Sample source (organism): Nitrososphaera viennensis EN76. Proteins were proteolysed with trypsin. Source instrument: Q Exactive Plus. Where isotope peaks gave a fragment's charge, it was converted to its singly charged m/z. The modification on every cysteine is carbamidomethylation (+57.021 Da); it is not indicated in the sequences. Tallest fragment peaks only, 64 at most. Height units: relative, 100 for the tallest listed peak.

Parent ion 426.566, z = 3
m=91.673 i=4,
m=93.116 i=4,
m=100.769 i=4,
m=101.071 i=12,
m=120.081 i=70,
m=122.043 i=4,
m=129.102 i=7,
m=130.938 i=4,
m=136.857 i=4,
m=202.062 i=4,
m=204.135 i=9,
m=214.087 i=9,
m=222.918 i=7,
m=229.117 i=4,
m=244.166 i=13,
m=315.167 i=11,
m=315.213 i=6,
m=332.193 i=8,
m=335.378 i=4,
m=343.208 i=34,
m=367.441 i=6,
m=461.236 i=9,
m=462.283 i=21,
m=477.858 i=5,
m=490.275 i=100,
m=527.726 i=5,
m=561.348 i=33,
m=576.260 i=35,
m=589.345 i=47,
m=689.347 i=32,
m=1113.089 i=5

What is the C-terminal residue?
The residue is lysine (K).

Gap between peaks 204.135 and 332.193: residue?
With a residue mass of 128.059, glutamine (Q) matches the gap of 128.058.

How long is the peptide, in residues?
It has 11 residues.

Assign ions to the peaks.
y2 = 204.135, y3 = 332.193, y4 = 461.236, y5 = 576.260, y6 = 689.347, b3 = 343.208, b4 = 490.275, b5 = 589.345, y1-H2O = 129.102, y3-NH3 = 315.167, a3 = 315.213, a4 = 462.283, a5 = 561.348, internal-LD = 229.117, immonium Q = 101.071, immonium F = 120.081

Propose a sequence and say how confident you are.
RSVFVLDEQGK [0.99]

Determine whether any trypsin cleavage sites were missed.
n = 1; after R1.